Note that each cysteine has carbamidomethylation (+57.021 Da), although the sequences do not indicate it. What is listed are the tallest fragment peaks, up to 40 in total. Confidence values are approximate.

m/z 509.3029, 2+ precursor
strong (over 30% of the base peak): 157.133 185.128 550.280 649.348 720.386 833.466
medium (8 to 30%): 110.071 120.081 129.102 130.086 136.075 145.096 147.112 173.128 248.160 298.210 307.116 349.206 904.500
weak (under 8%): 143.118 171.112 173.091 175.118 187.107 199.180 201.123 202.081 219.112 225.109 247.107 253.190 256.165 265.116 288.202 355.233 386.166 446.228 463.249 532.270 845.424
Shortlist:
1) LALAVSNTTK, secure
Calculated mass: 1016.5866 Da
Precursor error: +4.6 ppm
Explained intensity: 76%
Backbone bonds with an ion: 9 of 9
From protein: Ribosomal eL28/Mak16 domain-containing protein (DASC09_021570, A0AAV5QJP6)
Position in protein: 92-101
Residues whose order the peaks leave open: none
Assignments:
| m/z | ion |
|---|---|
| 129.10 | y1-H2O |
| 130.09 | y1-NH3 |
| 143.12 | int AV-CO |
| 147.11 | y1 |
| 157.13 | a2 |
| 171.11 | int AV |
| 185.13 | b2 |
| 187.11 | int VS |
| 202.08 | int SN |
| 248.16 | y2 |
| 256.17 | int ALA |
| 298.21 | b3 |
| 349.21 | y3 |
| 355.23 | int ALAV |
| 463.25 | y4 |
| 532.27 | y5-H2O |
| 550.28 | y5 |
| 649.35 | y6 |
| 720.39 | y7 |
| 833.47 | y8 |
| 904.50 | y9 |

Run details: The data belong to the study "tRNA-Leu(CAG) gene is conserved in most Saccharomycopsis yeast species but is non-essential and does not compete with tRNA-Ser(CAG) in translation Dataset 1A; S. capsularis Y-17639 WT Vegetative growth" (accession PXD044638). The sample was prepared from Saccharomycopsis capsularis. Recorded for this sample: strain: NRRL Y-17639; genotype: wild type; material: cells; medium: YPD agar; time: vegetative growth, 3 days. For digestion, trypsin was used. The measurements were made on Q Exactive. Note that fragments of known charge are reported as if singly charged.